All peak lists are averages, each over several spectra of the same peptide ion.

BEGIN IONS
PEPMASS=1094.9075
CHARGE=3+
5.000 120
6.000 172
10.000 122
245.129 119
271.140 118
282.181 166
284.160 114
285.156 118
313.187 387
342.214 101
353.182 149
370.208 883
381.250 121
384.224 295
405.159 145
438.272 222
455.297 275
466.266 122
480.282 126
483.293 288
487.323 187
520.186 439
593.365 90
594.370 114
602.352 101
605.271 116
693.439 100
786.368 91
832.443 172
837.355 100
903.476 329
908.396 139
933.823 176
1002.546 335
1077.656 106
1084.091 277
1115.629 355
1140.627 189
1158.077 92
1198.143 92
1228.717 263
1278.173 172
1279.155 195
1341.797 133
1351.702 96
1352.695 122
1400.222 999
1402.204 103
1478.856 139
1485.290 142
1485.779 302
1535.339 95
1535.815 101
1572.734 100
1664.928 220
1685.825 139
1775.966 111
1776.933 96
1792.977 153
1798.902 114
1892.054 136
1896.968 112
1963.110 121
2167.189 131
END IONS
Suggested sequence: N[Deamidated]VVGLPFC[Carbamidomethyl]DIGFAVQGEHLIIVATEDNLLK
P(correct): 0.99
PTMs: deamidation on N1 and carbamidomethylation on C8; Calculated mass: 3281.7006 Da; Explained intensity: 52%; Protein: N-acetyl-gamma-glutamyl-phosphate reductase (argC, P11446); Protein positions: 282-311; Protein's organism: Escherichia coli; Stretches of unproven order: N1-V3, G4-L5, G11-F12, G16-E17, T24-E25, N27-K30
Explained peaks: y25 2+ at 1400.222, PFC[Carbamidomethyl]D internal at 520.186, y10 at 1115.629, y9 at 1002.546, y8 at 903.476, y27 2+ 13C at 1485.779, y20 2+ at 1084.091, y11 at 1228.717, y15 at 1664.928, y21 2+ at 1140.627, y4 at 487.323, y7 at 832.443, y23 2+ at 1278.173, y16 at 1792.977, b4-H2O at 353.182, PFC[Carbamidomethyl] internal at 405.159, y27 2+ at 1485.290, y13 at 1478.856, y17 at 1892.054, y12 at 1341.797, y20 at 2167.189, b5-H2O at 466.266, y18 at 1963.110, PF internal at 245.129, VQG internal at 285.156, y16-NH3 at 1775.966, y5 at 602.352, y24 2+ at 1351.702, y22 2+ at 1198.143

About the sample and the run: Biological source: Escherichia coli. The data were collected using HCD fragmentation.